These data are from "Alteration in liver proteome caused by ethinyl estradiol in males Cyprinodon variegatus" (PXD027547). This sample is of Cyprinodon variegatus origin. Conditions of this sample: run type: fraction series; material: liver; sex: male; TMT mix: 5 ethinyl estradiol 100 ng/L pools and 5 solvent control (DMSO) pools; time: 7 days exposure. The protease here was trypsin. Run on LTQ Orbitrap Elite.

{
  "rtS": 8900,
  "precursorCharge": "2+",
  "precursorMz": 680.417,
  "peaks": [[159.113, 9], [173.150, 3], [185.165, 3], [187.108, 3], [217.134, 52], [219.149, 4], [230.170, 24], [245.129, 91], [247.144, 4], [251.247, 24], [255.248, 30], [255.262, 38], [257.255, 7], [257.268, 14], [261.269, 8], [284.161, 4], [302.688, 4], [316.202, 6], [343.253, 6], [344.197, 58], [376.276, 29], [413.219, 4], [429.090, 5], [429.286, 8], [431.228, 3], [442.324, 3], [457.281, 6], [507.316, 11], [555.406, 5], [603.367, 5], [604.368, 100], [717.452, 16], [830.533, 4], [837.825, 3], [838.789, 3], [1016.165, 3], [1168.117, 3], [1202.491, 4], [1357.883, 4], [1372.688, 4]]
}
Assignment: SVPFVIIPMK[TMT6plex]
Reliability: very high, 99%
Intensity explained: 44% | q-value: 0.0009 | Source protein: Complement C3-like (A0A3Q2EAS2) | Residues: 887-896
Ions assigned:
376.276  y1
507.316  y2
604.368  y3
717.452  y4
830.533  y5
187.108  b2
284.161  b3
431.228  b4
413.219  b4-H2O
159.113  a2
344.197  VPF internal
457.281  PFVI internal
230.170  whole tag